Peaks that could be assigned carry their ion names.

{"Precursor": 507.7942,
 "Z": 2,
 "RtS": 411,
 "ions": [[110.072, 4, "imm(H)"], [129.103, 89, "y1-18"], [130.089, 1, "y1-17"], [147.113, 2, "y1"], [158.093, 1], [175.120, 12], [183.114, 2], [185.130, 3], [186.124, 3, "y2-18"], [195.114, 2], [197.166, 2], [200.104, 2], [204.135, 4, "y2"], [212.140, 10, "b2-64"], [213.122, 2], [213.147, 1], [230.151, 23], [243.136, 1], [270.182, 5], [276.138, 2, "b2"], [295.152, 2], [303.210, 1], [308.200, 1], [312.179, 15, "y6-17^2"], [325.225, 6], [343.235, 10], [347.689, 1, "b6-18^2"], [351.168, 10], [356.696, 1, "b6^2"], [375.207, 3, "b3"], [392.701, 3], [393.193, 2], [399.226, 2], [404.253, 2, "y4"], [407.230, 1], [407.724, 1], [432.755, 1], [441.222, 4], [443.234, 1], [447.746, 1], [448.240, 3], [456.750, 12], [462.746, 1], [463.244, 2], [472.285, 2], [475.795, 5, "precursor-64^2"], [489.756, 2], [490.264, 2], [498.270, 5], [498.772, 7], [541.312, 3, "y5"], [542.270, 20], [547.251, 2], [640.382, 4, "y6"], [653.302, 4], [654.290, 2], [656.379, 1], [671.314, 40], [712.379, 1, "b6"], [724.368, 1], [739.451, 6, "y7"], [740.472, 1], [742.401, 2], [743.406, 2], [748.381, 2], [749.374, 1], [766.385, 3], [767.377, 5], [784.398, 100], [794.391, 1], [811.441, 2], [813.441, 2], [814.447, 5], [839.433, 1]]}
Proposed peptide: M(ox)KVVHTVGK (90%)
PTMs: oxidation on M1
Molecular formula: C44H79N13O12S
Theoretical neutral mass: 1013.5692 Da
Error: +4.6 ppm
Matched intensity: 32%
Backbone bonds with an ion: 7 of 8
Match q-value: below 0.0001
Measured neutral mass: 1013.574 Da

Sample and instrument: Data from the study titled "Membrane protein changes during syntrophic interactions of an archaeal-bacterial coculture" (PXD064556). Organisms in this study: Nitratidesulfovibrio vulgaris str. Hildenborough and Methanococcus maripaludis S2. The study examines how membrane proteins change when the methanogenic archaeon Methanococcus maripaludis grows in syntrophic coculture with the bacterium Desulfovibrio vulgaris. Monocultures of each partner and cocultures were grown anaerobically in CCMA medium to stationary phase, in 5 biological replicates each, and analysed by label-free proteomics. Recorded for this sample: material: whole cells; medium: CCMA medium, anaerobic, 37 °C; time: stationary phase. The sample was digested using trypsin. Fragmentation by HCD; spectra measured on Orbitrap Exploris 480.